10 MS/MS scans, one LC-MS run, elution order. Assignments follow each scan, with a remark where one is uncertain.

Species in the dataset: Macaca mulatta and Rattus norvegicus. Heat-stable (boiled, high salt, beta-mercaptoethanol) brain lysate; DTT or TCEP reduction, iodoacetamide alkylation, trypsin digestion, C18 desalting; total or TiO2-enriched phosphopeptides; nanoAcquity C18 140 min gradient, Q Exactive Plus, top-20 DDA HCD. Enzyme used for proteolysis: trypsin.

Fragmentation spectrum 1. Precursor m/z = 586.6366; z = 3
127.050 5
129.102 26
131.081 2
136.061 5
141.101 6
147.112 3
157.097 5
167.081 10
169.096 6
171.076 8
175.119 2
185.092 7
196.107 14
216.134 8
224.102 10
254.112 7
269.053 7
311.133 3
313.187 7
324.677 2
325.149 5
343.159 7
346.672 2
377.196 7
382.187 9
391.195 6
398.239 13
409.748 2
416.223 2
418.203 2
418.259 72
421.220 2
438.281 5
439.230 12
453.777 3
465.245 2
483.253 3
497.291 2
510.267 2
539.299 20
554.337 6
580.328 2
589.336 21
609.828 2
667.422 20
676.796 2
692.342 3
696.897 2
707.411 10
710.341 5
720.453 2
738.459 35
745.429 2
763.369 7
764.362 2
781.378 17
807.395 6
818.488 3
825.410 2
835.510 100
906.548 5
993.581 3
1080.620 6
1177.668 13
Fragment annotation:
- y1 +K, 147.112
- y4 +PGP, 398.239
- y5 +R, 554.337
- y6 +L, 667.422
- y7 +A, 738.459
- y8 +P, 835.510
- y8(2+), 418.259
- y9 +A, 906.548
- y9(2+), 453.777
- y10 +S, 993.581
- y10(2+), 497.291
- y11 +S, 1080.620
- y12 +P, 1177.668
- y12(2+), 589.336
- y14(2+) +SK, 696.897
- y15(2+) +P, 745.429
- b2 +TS(ph), 269.053
- y1-H2O, 129.102
- y8-NH3, 818.488
- y8-NH3(2+), 409.748
- y12-H2O(2+), 580.328
- b2-H3PO4, 171.076
- b5-H3PO4, 483.253
- b9-H3PO4, 825.410
- internal AP-CO, 141.101
- internal PS-CO, 157.097
- internal PS-H2O, 167.081
- internal AP, 169.096
- internal PS, 185.092
- internal SK, 216.134
- internal PSK, 313.187
- internal PSSA, 343.159
- internal PALR, 438.281
Call: TS(ph)PSKPSSAPALRPGPK
Reliability: good, 90%
Other candidates: T(ph)SPSKPSSAPALRPGPK (speculative, 5%)
Precursor error: +0.4 ppm | Protein's organism: Rattus norvegicus

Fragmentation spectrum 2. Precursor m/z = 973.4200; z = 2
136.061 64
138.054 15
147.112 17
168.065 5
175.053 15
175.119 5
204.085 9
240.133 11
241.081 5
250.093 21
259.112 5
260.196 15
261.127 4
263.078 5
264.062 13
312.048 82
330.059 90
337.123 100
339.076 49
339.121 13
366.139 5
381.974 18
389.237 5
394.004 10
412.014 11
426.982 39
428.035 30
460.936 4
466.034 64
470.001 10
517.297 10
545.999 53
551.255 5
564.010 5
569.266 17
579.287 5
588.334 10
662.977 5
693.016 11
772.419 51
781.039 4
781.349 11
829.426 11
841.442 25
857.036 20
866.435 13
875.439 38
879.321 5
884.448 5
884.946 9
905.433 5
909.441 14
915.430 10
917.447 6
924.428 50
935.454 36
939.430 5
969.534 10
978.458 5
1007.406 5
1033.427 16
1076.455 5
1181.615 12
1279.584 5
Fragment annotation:
- y1 +K, 147.112
- y2 +L, 260.196
- y3 +E, 389.237
- y4 +Q, 517.297
- y5 +A, 588.334
- y7 +PS, 772.419
- y11, 1279.584
- b10, 879.321
- b11 +K, 1007.406
- y8-H3PO4, 841.442
- y9-H3PO4, 969.534
- y11-H3PO4, 1181.615
- b8-H3PO4, 569.266
- b10-H3PO4, 781.349
- b11-H3PO4, 909.441
- p-H3PO4(2+), 924.428
Call: LGT(ph)GGGGSPDKS(ph)PSAQELK
Reliability: tentative, 50%
Other candidates: LGTGGGGS(ph)PDKS(ph)PSAQELK (tentative, 45%)
Protein's organism: Rattus norvegicus

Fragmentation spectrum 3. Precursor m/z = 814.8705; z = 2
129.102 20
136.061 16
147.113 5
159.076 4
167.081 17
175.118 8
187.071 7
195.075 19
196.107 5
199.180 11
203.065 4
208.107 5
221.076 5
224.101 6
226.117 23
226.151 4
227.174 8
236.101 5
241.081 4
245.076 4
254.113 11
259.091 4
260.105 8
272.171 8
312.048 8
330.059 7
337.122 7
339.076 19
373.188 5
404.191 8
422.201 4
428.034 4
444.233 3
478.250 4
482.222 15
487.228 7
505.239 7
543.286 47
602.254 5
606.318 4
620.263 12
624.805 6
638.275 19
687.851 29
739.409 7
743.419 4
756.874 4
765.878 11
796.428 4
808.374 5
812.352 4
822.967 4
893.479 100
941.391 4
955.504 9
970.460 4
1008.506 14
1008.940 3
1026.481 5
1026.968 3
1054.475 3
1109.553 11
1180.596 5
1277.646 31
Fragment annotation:
- y1 +R, 175.118
- y2 +P, 272.171
- y5 +PSS, 543.286
- y7 +PV, 739.409
- y8 +G, 796.428
- y9 +P, 893.479
- y10 +D, 1008.506
- y11 +T, 1109.553
- y12 +A, 1180.596
- y13 +P, 1277.646
- y14(2+) +P, 687.851
- b3-H3PO4, 254.113
- b5-H3PO4, 422.201
- b7-H3PO4, 638.275
- p-H3PO4(2+), 765.878
- internal PPATD, 482.222
Call: SS(ph)PPATDPGPVPSSPR
Reliability: fair, 65%
Other candidates: S(ph)SPPATDPGPVPSSPR (speculative, 35%)
Protein's organism: Rattus norvegicus

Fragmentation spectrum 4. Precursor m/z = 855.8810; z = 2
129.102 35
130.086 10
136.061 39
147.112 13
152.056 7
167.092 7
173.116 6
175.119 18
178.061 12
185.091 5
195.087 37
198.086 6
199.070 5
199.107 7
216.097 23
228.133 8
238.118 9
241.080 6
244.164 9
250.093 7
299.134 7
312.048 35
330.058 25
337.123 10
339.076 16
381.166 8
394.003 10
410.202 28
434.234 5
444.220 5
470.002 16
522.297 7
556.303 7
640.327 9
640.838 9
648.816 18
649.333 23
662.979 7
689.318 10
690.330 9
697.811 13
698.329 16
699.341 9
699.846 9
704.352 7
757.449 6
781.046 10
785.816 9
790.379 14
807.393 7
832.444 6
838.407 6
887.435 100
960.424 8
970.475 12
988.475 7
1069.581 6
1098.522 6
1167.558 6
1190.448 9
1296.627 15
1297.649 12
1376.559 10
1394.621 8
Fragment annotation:
- y1 +R, 175.119
- y4 +AST, 434.234
- y8, 790.379
- y9 +P, 887.435
- y9(2+), 444.220
- y14, 1394.621
- y14(2+), 697.811
- b2 +NT, 216.097
- y10-H3PO4, 970.475
- y12-H3PO4, 1098.522
- y14-H3PO4, 1296.627
- y14-H3PO4(2+), 648.816
- y15-H3PO4(2+), 699.341
- b2-H2O, 198.086
- b2-NH3, 199.070
- b3-H2O, 299.134
- y15-H3PO4(2+) 13C, 699.846
Call: NTTPTGAT(ph)PPAGMASTR
Reliability: good, 85%
Other candidates: NTTPT(ph)GATPPAGMASTR (speculative, 15%)
Precursor error: +1.8 ppm | Protein's organism: Rattus norvegicus

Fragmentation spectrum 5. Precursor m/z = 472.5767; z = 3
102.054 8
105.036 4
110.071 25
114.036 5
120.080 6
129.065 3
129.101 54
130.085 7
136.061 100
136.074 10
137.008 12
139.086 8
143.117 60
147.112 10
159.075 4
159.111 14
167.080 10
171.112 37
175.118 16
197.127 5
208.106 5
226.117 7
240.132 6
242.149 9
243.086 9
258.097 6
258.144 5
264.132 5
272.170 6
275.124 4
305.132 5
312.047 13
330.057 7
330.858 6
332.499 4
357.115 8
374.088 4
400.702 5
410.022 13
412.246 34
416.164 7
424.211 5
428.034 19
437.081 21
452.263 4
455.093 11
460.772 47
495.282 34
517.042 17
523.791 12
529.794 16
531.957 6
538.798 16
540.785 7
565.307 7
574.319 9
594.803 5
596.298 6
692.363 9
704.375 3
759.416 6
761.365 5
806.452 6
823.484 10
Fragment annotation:
- y1 +R, 175.118
- y2 +P, 272.170
- y8, 823.484
- y8(2+), 412.246
- y9(2+) +P, 460.772
- b2 +GL, 171.112
- b3 +A, 242.149
- y8-NH3, 806.452
- y9-NH3(2+), 452.263
- y10-H3PO4(2+), 495.282
- y11-H3PO4(2+), 538.798
- y12-H3PO4(2+), 574.319
- b12-H3PO4(2+), 523.791
- a2, 143.117
Call: GLASS(ph)PPGGALRPR
Reliability: firm, 98%
Precursor error: +0.0 ppm | Protein's organism: Rattus norvegicus

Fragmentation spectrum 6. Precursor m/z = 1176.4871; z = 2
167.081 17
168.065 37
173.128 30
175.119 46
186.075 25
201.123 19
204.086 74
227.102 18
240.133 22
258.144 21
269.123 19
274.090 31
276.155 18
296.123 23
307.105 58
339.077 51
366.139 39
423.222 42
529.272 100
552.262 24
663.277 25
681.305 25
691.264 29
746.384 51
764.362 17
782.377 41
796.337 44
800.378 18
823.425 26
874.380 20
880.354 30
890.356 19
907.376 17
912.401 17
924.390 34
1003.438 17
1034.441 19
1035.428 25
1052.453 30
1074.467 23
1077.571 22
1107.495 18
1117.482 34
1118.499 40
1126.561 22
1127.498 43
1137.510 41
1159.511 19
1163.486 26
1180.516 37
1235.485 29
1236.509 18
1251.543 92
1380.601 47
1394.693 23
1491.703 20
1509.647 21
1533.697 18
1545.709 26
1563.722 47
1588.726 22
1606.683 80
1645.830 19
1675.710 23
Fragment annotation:
- y2 +EK, 276.155
- y3 +F, 423.222
- y4 +E, 552.262
- y5 +E, 681.305
- y6 +D, 796.337
- y7 +Q, 924.390
- y8 +Q, 1052.453
- y9 +Q, 1180.516
- y10 +A, 1251.543
- y11 +E, 1380.601
- y12 +E, 1509.647
- y13 +P, 1606.683
- b2 +SL, 201.123
- y2-H2O, 258.144
- y7-NH3, 907.376
- y8-H2O, 1034.441
- y8-NH3, 1035.428
- y9-NH3, 1163.486
- y14-H3PO4, 1675.710
- b9-H3PO4, 874.380
- b10-H3PO4, 1003.438
- b11-H3PO4, 1074.467
- a2, 173.128
- p-H3PO4(2+), 1127.498
Call: SLSSGFS(ph)PEEAQQQDEEFEK
Reliability: fair, 75%
Other candidates: SLSS(ph)GFSPEEAQQQDEEFEK (speculative, 15%); SLS(ph)SGFSPEEAQQQDEEFEK (speculative, 10%)
Protein's organism: Rattus norvegicus

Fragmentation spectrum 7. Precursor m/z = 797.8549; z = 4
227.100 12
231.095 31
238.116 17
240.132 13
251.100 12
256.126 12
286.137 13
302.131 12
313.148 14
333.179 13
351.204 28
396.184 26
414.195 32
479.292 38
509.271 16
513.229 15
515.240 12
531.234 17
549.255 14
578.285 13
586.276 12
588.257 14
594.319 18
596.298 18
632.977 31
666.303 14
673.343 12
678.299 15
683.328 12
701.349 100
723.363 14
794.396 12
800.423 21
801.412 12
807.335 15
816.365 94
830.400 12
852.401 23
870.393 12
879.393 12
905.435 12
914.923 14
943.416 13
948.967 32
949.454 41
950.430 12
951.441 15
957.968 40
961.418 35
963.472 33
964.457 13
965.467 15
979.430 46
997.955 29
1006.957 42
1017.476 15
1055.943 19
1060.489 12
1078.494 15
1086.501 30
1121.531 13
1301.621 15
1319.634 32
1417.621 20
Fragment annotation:
- y3 +GFK, 351.204
- y4 +K, 479.292
- y5 +D, 594.319
- y6 +E, 723.363
- y7 +E, 852.401
- y12, 1417.621
- y19(2+), 1055.943
- b2 +TE, 231.095
- b3 +A, 302.131
- b5 +TQ, 531.234
- b6 +G, 588.257
- b7 +L, 701.349
- b8 +D, 816.365
- b9 +Y, 979.430
- b10 +V, 1078.494
- y10-H3PO4, 1121.531
- y12-H3PO4, 1319.634
- y16-H3PO4(2+), 879.393
- y17-H3PO4(2+), 914.923
- y19-H3PO4(2+), 1006.957
- b5-H2O, 513.229
- b7-H2O, 683.328
- b9-H2O, 961.418
- b10-H2O, 1060.489
- a7, 673.343
- internal PSA-H2O, 238.116
- internal PSA, 256.126
- internal GLD, 286.137
- internal PSAG, 313.148
- internal QGLD, 414.195
Call: TEATQGLDYVPSAGTIS(ph)PTSS(ph)LEEDKGFK
Reliability: tentative, 45%
Other candidates: TEATQGLDYVPSAGTIS(ph)PTS(ph)SLEEDKGFK (speculative, 30%); TEATQGLDYVPSAGT(ph)ISPTSS(ph)LEEDKGFK (speculative, 10%); TEATQGLDYVPSAGT(ph)ISPTS(ph)SLEEDKGFK (speculative, 5%)

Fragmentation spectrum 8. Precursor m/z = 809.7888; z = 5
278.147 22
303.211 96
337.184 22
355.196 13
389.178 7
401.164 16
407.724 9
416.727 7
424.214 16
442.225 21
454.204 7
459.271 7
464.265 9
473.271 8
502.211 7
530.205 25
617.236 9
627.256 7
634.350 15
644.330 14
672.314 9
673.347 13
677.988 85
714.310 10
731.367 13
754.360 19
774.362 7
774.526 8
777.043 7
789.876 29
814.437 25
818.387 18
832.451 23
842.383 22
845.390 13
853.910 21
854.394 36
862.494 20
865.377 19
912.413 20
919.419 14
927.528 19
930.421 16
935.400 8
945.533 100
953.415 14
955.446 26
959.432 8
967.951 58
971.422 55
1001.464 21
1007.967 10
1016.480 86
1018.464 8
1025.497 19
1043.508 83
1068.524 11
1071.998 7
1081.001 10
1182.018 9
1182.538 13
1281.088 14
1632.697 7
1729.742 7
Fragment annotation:
- y2 +KR, 303.211
- y5 +PED, 644.330
- y6 +S, 731.367
- y7 +S, 818.387
- y8 +H, 955.446
- y9 +L, 1068.524
- y13(2+), 754.360
- y14(2+) +A, 789.876
- y15(2+) +Q, 853.910
- y16(2+) +M, 919.419
- y17(2+) +P, 967.951
- y18(2+) +P, 1016.480
- y18(3+), 677.988
- y19(2+) +E, 1081.001
- y21(2+) +SD, 1182.018
- y23(2+) +PT, 1281.088
- y23(3+), 854.394
- y28(3+), 1001.464
- b8, 930.421
- b9 +I, 1043.508
- y15-NH3(2+), 845.390
- y17-NH3(2+), 959.432
- y18-NH3(2+), 1007.967
- y19-H2O(2+), 1071.998
- b3-H3PO4, 278.147
- b6-H3PO4, 634.350
- b6-H2O, 714.310
- b8-H3PO4, 832.451
- b8-H2O, 912.413
- b8-H3PO4(2+), 416.727
- b9-H3PO4, 945.533
- b9-H2O, 1025.497
- b9-H3PO4(2+), 473.271
- internal PGVT, 355.196
- internal PTSD, 401.164
- internal PGVTS, 442.225
- internal PPMQ, 454.204
- internal PTSDE, 530.205
- internal PTSDEP, 627.256
Call: T(ph)PPKDLPTIPGVTSPTSDEPPMQASQSHLHSSPEDKR
Reliability: firm, 99%
Precursor error: +3.5 ppm | Protein's organism: Rattus norvegicus

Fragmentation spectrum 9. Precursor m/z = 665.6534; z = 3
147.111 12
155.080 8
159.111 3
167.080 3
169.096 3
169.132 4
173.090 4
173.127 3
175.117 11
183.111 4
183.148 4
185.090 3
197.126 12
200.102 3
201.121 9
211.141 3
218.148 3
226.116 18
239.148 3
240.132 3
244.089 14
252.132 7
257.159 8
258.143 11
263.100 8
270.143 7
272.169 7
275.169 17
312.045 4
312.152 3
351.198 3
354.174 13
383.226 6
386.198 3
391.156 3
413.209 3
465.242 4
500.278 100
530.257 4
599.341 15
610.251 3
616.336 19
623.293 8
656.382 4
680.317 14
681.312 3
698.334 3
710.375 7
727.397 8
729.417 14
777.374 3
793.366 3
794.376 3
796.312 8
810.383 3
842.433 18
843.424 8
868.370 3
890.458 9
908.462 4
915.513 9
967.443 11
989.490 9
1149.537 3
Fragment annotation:
- y1 +K, 147.111
- y2 +Q, 275.169
- y4 +PQ, 500.278
- y5 +V, 599.341
- y6 +Q, 727.397
- y7 +D, 842.433
- y8 +F, 989.490
- b2 +LS, 201.121
- b5 +S(ph)IE, 610.251
- b7 +EG, 796.312
- y2-H2O, 257.159
- y2-NH3, 258.143
- y3-NH3, 386.198
- y6-NH3, 710.375
- y7-NH3(2+), 413.209
- b2-H2O, 183.111
- b3-H3PO4, 270.143
- b4-H3PO4, 383.226
- b7-H3PO4, 698.334
- b9-H3PO4, 908.462
- a2, 173.127
- internal GP, 155.080
- internal VP-CO, 169.132
- internal PL-CO, 183.148
- internal VP, 197.126
- internal PL, 211.141
- internal PQ, 226.116
- internal DQ, 244.089
- internal FD, 263.100
- internal PQQ, 354.174
- internal FDQ, 391.156
Call: LSS(ph)IEEGPLFDQVPQQK
Reliability: good, 90%
Other candidates: LS(ph)SIEEGPLFDQVPQQK (speculative, 10%)
Precursor error: -0.7 ppm | Protein's organism: Rattus norvegicus
Another precursor seems to contribute: GTLSDEHAGVISVLAQQAAK (3+), giving y2 218.148, y6 616.336, y7 729.417, b9 868.370, y9 915.513, b10 967.443

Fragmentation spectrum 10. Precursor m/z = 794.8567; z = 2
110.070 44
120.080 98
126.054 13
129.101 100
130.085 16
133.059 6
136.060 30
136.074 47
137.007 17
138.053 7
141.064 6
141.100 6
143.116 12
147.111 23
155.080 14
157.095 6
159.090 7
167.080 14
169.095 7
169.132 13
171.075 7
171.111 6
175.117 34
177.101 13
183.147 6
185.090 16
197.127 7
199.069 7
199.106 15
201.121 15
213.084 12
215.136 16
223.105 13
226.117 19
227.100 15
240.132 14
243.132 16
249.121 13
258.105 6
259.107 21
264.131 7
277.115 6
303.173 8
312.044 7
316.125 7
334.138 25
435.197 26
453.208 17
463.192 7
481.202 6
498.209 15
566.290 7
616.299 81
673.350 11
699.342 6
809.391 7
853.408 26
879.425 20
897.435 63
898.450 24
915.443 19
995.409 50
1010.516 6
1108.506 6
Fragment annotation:
- y1 +R, 175.117
- y2 +Q, 303.173
- y5 +PSE, 616.299
- y8 +PTT(ph), 995.409
- y8(2+), 498.209
- b2 +EF, 277.115
- b3 +G, 334.138
- b4 +F, 481.202
- y6-H3PO4, 699.342
- y8-H3PO4, 897.435
- y9-H3PO4, 1010.516
- b2-H2O, 259.107
- b3-H2O, 316.125
- b4-H2O, 463.192
- a2, 249.121
- a4, 453.208
- imm(F), 120.080
Call: EFGFLPTT(ph)PSEQR
Reliability: good, 95%
Precursor error: +1.1 ppm | Protein's organism: Rattus norvegicus